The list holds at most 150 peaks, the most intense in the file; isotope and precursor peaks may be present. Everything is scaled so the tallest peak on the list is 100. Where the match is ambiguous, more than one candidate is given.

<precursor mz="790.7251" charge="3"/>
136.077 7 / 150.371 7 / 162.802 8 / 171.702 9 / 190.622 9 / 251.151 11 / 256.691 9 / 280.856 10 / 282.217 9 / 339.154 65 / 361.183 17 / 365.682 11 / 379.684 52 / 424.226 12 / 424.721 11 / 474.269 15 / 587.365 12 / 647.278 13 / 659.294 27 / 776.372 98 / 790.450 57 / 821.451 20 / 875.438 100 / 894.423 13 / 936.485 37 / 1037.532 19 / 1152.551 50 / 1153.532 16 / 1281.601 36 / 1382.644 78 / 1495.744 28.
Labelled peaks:
ion	m/z
y3	361.183
y4	474.269
y7	821.451
y8	936.485
y9	1037.532
y10	1152.551
y11	1281.601
y12	1382.644
y13	1495.744
b2	251.151
b6^2+	339.154
b7	776.372
b8	875.438
b6-H2O	659.294
b7-H2O^2+	379.684
Proposed peptides:
* HLSDHSVVLTEDTDSFIIGER 0.99
Modified residues: none
Molecular formula: C102H160N28O37
Intensity explained: 75%
Neutral mass: 2369.153 Da

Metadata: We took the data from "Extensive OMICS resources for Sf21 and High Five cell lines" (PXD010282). Species listed for the study: Spodoptera frugiperda and Trichoplusia ni. The sample: strain: High Five; material: cells; extract: tryptic peptides, high pH reversed-phase prefractionated; method: MaxQuant Andromeda peak list, HCD FTMS. Proteins were cut into peptides with trypsin. Processing: isotope clusters collapsed and converted to charge 1; other peaks left as measured.